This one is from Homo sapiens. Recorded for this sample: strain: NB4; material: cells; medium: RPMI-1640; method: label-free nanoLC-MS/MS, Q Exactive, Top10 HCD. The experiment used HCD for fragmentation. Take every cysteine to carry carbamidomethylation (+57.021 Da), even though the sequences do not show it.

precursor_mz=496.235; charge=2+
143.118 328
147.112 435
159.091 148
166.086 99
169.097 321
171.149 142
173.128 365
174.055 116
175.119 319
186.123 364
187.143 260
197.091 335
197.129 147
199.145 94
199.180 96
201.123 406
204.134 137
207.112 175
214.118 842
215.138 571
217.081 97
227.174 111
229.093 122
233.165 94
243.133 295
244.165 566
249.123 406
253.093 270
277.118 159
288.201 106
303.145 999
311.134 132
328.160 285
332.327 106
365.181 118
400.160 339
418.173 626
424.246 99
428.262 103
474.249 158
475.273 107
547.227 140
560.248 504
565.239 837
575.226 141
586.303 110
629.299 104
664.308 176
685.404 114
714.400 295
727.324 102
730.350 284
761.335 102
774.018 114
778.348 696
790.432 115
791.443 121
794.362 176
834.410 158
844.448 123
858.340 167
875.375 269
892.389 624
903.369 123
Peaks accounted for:
166.086	y1
303.145	y2
418.173	y3
565.239	y4
664.308	y5
778.348	y6
892.389	y7
214.118	b2
328.160	b3
400.160	y3-H2O
547.227	y4-H2O
197.091	b2-NH3
311.134	b3-NH3
186.123	a2
229.093	internal NN
253.093	internal DH
Putative IDs:
  VNNVFDHF, probability 99%
Modifications: none; Bonds covered: 7 of 7; Residues whose order the peaks leave open: none